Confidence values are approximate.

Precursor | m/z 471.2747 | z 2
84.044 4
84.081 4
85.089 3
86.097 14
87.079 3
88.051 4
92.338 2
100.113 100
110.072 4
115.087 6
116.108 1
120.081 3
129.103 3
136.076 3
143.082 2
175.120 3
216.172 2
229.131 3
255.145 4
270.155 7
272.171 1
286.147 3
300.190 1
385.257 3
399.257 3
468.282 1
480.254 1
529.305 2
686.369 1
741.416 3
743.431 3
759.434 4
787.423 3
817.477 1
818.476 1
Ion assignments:
- imm L/I, 86.097
- imm E-H2O, 84.044
- y2-NH3, 255.145
- y6, 741.416
- y1, 175.120
- y3, 385.257
- y2, 272.171
Ranked matches:
1) SLLENLPR, 90%
Molecular formula: C41H72N12O13
Precursor mass error: +0.7 ppm
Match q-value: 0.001
Neutral mass: 940.535 Da
Residues whose order the peaks leave open: S1-L2, L3-N5

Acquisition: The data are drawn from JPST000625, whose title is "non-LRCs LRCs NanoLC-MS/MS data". Species sampled: Mus musculus. Proteome comparison of slowly dividing versus rapidly dividing embryonic neural progenitor cells from mouse lateral ganglionic eminence. H2B-GFP label retention after a single doxycycline pulse at E9.5 was used to sort CD133+CD24– progenitors at E17.5 into GFP++ (slowly dividing), GFP+ and GFP– (rapidly dividing) fractions. Digestion was done with trypsin. MS used: Q Exactive.